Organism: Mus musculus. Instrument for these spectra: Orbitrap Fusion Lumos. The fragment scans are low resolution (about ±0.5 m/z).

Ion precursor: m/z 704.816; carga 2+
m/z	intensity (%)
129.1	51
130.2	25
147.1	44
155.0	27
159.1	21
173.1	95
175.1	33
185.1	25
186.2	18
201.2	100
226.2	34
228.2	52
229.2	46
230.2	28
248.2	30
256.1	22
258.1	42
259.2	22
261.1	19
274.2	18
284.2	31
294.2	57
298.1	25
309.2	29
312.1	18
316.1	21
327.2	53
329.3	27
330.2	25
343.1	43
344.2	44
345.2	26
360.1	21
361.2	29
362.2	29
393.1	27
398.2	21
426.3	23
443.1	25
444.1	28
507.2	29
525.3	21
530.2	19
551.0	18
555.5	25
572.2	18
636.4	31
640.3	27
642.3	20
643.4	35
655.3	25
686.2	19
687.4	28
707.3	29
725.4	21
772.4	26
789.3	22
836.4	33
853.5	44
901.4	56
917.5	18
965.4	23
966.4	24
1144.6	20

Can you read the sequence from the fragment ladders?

Taking the precursor at m/z 704.816 with its charge of 2+, we get a neutral mass of 1407.617 Da.

Series: y; read from: C-terminus; start: water plus a proton (19.018):
y1 147.1: +128.1 = K/Q
y2 294.2: +147.1 = a mass that would fit F, or M(+15.99)
y3 393.1: +98.9 = V
y4 507.2: +114.1 = N
y5 636.4: +129.2 = E
y6 707.3: +70.9 = A
y7 836.4: +129.1 = E
y8 965.4: +129.0 = E
Last y ion to MH+: 443.2 = a stretch that the mass alone does not identify

b ladder, read from the N-terminal end, beginning with a proton (1.007):
b2 201.2: +200.2 = a gap, perhaps A + E, or C + P, or L/I + S, or T + V
b3 258.1: +56.9 = G
b4 345.2: +87.1 = S
b5 444.1: +98.9 = V

The steps fix [200.2 Da]GSVEEAENV[147.1 Da](K/Q), where a mass stands for residues that they leave open.

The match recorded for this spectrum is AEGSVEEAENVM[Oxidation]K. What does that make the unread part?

- AE: calculated 200.080, observed 200.2
- M[Oxidation]: calculated 147.035, observed 147.1
Whole peptide: calculated 1407.619 Da, measured 1407.617.

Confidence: near certain
Ion assignments:
147.1	y1
294.2	y2
393.1	y3
507.2	y4
636.4	y5
707.3	y6
836.4	y7
965.4	y8
201.2	b2
258.1	b3
345.2	b4
444.1	b5
129.1	y1-18
327.2	b4-18
426.3	b5-18
173.1	a2